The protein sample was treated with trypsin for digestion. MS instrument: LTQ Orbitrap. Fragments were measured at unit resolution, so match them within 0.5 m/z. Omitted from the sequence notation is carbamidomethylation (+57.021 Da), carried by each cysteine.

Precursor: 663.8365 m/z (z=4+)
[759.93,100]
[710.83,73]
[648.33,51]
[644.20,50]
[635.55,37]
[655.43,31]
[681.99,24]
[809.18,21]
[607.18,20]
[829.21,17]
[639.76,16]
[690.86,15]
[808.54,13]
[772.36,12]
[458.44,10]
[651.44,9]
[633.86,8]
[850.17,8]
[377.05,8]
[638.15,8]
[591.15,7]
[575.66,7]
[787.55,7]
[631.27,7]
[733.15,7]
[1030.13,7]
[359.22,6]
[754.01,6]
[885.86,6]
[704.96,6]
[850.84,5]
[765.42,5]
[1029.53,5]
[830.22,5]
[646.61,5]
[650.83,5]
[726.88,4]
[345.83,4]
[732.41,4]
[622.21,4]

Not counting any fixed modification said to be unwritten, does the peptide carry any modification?
Yes: oxidation on M3.

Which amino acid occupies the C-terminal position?
R (arginine).

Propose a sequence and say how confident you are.
DNM[Oxidation]FSGSKINYTEDRAVLHVALR
Match probability: 99%

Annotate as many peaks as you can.
359.22 y3, 458.44 y4, 639.76 y11++, 690.86 y12++, 772.36 y13++, 829.21 y14++, 710.83 y19+++, 808.54 y21+++, 377.05 b3, 1029.53 b18++

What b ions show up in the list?
b3 and b18.

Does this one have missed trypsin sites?
2, after K8 and R15.

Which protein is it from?
Glucose-6-phosphate isomerase (Gpi1, B2RXT5), residues 82 to 104.